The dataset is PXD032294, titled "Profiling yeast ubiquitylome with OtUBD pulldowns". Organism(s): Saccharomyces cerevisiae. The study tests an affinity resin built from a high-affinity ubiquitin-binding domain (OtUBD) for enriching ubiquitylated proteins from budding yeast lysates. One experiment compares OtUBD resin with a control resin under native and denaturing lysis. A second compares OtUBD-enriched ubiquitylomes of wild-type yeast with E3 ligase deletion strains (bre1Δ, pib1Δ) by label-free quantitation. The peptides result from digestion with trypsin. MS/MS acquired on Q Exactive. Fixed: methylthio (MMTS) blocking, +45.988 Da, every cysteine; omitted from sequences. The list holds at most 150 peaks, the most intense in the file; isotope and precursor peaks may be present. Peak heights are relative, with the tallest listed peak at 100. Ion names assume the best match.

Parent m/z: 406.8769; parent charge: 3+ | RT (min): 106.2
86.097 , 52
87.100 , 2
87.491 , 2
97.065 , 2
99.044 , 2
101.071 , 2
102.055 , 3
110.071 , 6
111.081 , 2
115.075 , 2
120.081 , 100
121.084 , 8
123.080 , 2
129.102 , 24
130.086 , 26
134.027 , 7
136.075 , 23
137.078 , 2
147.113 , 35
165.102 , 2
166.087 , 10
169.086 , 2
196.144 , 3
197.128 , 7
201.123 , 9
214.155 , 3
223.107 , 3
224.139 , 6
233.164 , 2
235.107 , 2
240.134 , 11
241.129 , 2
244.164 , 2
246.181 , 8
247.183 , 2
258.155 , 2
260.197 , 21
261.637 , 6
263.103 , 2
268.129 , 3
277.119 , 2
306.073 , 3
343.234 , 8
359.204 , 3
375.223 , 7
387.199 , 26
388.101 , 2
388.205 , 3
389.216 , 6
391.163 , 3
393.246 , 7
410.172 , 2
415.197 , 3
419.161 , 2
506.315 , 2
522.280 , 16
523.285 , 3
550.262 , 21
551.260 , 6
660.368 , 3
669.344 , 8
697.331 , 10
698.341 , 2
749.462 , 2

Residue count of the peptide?
The peptide has 9 residues.

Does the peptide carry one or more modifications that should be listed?
No.

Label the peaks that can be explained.
147.113 -> y1 +K, 260.197 -> y2 +L, 375.223 -> y3 +D, 258.155 -> b2 +TR, 387.199 -> b3 +E, 550.262 -> b4 +Y, 697.331 -> b5 +F, 129.102 -> y1-H2O, 130.086 -> y1-NH3, 241.129 -> b2-NH3, 359.204 -> a3, 235.107 -> internal-FD-CO, 263.103 -> internal-FD, 410.172 -> internal-FFD, 86.097 -> immonium L/I, 102.055 -> immonium E, 120.081 -> immonium F, 136.075 -> immonium Y, 87.100 -> immonium L/I isotope, 121.084 -> immonium F isotope, 137.078 -> immonium Y isotope, 388.205 -> b3 isotope, 551.260 -> b4 isotope

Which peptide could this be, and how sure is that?
TREYFFDLK, 0.99

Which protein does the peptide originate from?
Nucleoporin NUP157 (NUP157, P40064), residues 840 to 848.

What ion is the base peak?
That's immonium F at m/z 120.081, in other words the immonium ion of phenylalanine.

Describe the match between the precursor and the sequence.
The deviation from the calculated m/z of 406.8766 is +0.7 ppm.

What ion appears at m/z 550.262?
The ion observed at m/z 550.262 is b4. It represents the first 4 residues (TREY), charge 1+.